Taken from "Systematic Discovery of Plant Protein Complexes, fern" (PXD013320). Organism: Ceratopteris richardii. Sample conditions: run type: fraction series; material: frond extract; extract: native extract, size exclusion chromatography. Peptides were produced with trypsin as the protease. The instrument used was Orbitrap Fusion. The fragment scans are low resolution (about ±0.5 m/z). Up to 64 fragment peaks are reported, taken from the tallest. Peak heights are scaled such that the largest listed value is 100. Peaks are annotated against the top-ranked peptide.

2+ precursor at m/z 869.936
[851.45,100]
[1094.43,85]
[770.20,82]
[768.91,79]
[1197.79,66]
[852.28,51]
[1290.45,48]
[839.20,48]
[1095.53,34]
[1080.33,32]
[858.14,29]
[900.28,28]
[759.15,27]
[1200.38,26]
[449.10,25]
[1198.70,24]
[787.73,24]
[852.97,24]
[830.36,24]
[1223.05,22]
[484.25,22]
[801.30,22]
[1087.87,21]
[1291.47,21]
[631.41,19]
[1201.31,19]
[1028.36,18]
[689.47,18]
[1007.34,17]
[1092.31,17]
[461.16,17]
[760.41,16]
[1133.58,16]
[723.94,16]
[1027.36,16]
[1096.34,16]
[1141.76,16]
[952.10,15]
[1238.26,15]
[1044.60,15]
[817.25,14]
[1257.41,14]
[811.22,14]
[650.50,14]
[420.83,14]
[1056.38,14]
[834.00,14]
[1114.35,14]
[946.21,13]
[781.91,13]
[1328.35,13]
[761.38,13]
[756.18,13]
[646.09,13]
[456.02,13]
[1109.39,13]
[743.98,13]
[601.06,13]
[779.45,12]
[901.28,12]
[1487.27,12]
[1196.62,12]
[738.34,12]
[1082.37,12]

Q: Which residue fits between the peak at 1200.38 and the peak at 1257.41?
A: It works out to 57.03, which fits glycine (G) (residue mass 57.02).

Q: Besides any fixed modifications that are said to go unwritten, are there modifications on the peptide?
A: The answer is no.

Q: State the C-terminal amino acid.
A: Y (tyrosine).

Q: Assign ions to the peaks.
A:
- 839.20: y10
- 1080.33: y12
- 1290.45: y14
- 449.10: b4
- 900.28: b8
- 1200.38: b12
- 1257.41: b13
- 770.20: b7-NH3
- 1027.36: b10-NH3
- 759.15: a7
- 901.28: b8 isotope
- 1201.31: b12 isotope
- 1291.47: y14 isotope

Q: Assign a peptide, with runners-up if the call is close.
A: DLGYPIQLGSGVGAASAY
How sure: confident